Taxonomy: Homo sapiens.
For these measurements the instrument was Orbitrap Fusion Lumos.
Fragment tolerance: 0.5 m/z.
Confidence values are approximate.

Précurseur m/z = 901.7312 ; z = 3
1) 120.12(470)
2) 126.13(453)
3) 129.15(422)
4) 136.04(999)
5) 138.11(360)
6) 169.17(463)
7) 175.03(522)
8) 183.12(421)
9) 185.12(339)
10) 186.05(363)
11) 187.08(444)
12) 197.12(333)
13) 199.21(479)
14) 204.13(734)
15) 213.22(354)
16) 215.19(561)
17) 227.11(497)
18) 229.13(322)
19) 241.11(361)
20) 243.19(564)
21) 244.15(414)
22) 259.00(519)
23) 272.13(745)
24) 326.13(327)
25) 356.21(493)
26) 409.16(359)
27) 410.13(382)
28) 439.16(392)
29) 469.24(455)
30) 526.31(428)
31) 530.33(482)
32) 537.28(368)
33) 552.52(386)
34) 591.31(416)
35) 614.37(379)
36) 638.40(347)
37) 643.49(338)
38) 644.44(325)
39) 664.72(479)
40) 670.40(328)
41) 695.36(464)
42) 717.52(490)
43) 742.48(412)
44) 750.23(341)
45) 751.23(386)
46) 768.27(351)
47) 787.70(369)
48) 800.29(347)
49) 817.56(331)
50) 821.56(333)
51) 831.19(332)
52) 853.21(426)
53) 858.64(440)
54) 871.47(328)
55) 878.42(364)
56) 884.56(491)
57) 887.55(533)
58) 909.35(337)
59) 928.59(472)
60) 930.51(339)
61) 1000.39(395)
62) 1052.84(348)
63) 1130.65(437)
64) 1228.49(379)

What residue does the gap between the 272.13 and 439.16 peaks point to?
The gap equals 167.03 and corresponds to serine (S) with phosphorylation, which has a residue mass of 167.00.

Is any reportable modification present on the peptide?
The answer is yes: phosphorylation on S22.

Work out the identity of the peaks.
272.13 -> y2, 243.19 -> b2, 215.19 -> a2, 175.03 -> y1, 356.21 -> b3, 664.72 -> y12^2+, 120.12 -> Imm-F, 469.24 -> b4, 526.31 -> y4, 1000.39 -> b9, 439.16 -> y3, 1228.49 -> y11, 768.27 -> y6, 871.47 -> y8-98, 670.40 -> y6-98

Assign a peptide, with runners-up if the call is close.
  ELLLTLDDSFNDVGSDNSNQSS[Phospho]PR | highly likely
  ELLLTLDDSFNDVGSDNSNQS[Phospho]SPR | less likely